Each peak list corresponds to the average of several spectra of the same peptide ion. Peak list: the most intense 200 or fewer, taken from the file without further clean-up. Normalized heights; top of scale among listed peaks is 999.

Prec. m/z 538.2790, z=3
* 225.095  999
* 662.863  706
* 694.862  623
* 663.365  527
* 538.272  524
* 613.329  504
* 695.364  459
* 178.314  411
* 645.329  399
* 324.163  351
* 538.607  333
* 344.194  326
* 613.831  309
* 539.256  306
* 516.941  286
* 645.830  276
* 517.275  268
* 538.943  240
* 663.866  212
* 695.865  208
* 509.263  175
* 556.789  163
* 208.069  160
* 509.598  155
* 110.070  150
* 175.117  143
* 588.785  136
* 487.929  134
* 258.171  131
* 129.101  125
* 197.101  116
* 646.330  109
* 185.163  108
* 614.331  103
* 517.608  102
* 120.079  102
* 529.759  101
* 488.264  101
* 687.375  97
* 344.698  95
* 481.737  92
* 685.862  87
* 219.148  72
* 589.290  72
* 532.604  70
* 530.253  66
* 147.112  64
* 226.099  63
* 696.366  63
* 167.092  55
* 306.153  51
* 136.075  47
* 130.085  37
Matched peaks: 175.12 is y1+ | 258.17 is y4++ | 687.38 is y6+ | 344.19 is y6++ | 588.79 is y10++ | 645.33 is y11++ | 694.86 is y12++ | 509.26 is y13+++ | 225.10 is b2+ | 324.16 is b3+ | 613.33 is y5-NH3+ | 556.79 is y10-CH4SO++ | 662.86 is y12-CH4SO++ | 685.86 is y12-H2O++ | 306.15 is b3-H2O+ | 197.10 is a2+ | 516.94 is p-CH4SO+++ | 538.27 is p+++ | 110.07 is imm(H) | 226.10 is b2+ 13C | 344.70 is y6++ 13C | 509.60 is y13+++ 13C | 517.28 is p-CH4SO+++ 13C | 517.61 is p-CH4SO+++ 13C2 | 538.61 is p+++ 13C | 538.94 is p+++ 13C2 | 589.29 is y10++ 13C | 614.33 is y5-NH3+ 13C | 645.83 is y11++ 13C | 646.33 is y11++ 13C2 | 663.37 is y12-CH4SO++ 13C | 663.87 is y12-CH4SO++ 13C2 | 695.36 is y12++ 13C | 695.87 is y12++ 13C2 | 696.37 is y12++ 13C3
Sequence: SHVINM[+15.9949]LDGDALRR (0.90)
PTMs: oxidation on M6
Backbone bonds with an ion: 7 of 13
Protein's organism: Escherichia coli

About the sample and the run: This sample is of Escherichia coli origin. Fragmentation used: HCD.